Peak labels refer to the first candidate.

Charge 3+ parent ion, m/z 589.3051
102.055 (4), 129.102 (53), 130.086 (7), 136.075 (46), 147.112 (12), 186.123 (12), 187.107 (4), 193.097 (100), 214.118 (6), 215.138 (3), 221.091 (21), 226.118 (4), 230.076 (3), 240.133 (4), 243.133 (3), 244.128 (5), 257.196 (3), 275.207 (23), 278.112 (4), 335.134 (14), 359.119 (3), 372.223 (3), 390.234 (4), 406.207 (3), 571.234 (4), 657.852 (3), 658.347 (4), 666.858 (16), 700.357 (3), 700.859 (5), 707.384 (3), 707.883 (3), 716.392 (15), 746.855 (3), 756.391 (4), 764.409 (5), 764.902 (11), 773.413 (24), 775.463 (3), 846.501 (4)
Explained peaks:
ion	m/z
y1 +K	147.112
y2 +K	275.207
y3 +D	390.234
y6 +KEK	775.463
y7 +A	846.501
y11 2+	666.858
y12 2+ +V	716.392
y13 2+ +N	773.413
b2 +GY	221.091
b3 +N	335.134
y1-H2O	129.102
y1-NH3	130.086
y2-H2O	257.196
y3-H2O	372.223
y3-NH3 2+	187.107
y11-H2O 2+	657.852
y11-NH3 2+	658.347
y12-H2O 2+	707.384
y12-NH3 2+	707.883
y13-H2O 2+	764.409
y13-NH3 2+	764.902
a2	193.097
int. NV-CO	186.123
int. NV	214.118
int. ND	230.076
int. KD	244.128
int. YN	278.112
int. NDE	359.119
imm(E)	102.055
imm(Y)	136.075
What it could be: {"GYNVNDEKAKEKDKK": "99%"}
PTMs: none
Formula: C75H124N22O27
Monoisotopic mass: 1764.9006 Da
Precursor error: -4.0 ppm
Bonds covered: 8 of 14
Species: Homo sapiens
Precursor neutral mass: 1764.893 Da
Order not shown by the fragments: G1-Y2, N5-K8, K10-K12

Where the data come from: In terms of species, the sample is from Homo sapiens. The enzyme used for digestion was trypsin. Fragmentation type: HCD.